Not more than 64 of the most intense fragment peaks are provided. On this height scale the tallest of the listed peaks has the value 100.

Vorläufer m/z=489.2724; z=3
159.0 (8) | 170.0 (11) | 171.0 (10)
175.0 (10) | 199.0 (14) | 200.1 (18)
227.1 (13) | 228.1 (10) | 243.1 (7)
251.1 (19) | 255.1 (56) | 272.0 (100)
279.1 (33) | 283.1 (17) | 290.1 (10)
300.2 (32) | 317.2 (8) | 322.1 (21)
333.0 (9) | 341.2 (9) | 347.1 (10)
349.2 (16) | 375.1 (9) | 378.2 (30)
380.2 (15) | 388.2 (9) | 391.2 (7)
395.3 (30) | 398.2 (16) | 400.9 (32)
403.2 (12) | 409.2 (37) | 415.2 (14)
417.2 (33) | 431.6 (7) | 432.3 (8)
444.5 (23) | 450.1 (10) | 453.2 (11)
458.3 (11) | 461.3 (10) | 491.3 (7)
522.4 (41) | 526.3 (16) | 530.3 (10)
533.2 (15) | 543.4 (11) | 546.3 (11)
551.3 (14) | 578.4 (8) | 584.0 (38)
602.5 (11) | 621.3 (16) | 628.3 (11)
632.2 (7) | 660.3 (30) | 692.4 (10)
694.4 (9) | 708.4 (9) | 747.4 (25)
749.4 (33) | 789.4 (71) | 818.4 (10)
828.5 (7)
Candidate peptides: {"WLDYVPAVLHPR": "very high, 99%"}
Modifications: none; Formula: C71H104N18O16; Monoisotopic mass: 1464.7878 Da; Precursor mass error: +5.2 ppm; Intensity explained: 41%; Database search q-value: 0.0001; Residues whose order the peaks leave open: W1-L2
Fragment annotation:
159.0 (8) unknown | 170.0 (11) unknown | 171.0 (10) unknown
175.0 (10) y1 | 199.0 (14) unknown | 200.1 (18) unknown
227.1 (13) unknown | 228.1 (10) unknown | 243.1 (7) unknown
251.1 (19) unknown | 255.1 (56) y2-NH3 | 272.0 (100) y2
279.1 (33) unknown | 283.1 (17) unknown | 290.1 (10) unknown
300.2 (32) b2 | 317.2 (8) unknown | 322.1 (21) unknown
333.0 (9) unknown | 341.2 (9) unknown | 347.1 (10) unknown
349.2 (16) unknown | 375.1 (9) unknown | 378.2 (30) unknown
380.2 (15) unknown | 388.2 (9) unknown | 391.2 (7) y3-H2O
395.3 (30) y7++ | 398.2 (16) unknown | 400.9 (32) unknown
403.2 (12) unknown | 409.2 (37) y3 | 415.2 (14) b3
417.2 (33) unknown | 431.6 (7) unknown | 432.3 (8) unknown
444.5 (23) unknown | 450.1 (10) unknown | 453.2 (11) unknown
458.3 (11) unknown | 461.3 (10) unknown | 491.3 (7) unknown
522.4 (41) y4 | 526.3 (16) y9++ | 530.3 (10) unknown
533.2 (15) unknown | 543.4 (11) unknown | 546.3 (11) unknown
551.3 (14) unknown | 578.4 (8) b4 | 584.0 (38) y10++
602.5 (11) unknown | 621.3 (16) y5 | 628.3 (11) unknown
632.2 (7) unknown | 660.3 (30) unknown | 692.4 (10) y6
694.4 (9) unknown | 708.4 (9) unknown | 747.4 (25) unknown
749.4 (33) unknown | 789.4 (71) y7 | 818.4 (10) unknown
828.5 (7) unknown

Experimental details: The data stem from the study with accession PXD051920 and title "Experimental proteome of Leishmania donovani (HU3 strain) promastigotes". The sample under study is from Leishmania donovani. Sample details: strain: HU3; material: promastigote cells; time: mid-logarithmic growth phase; medium: RPMI with 10% fetal bovine serum and hemin. Digestion of the proteins employed trypsin. The instrument in this experiment was LTQ Orbitrap Velos. Fragment masses are of low resolution, good to about 0.5 m/z.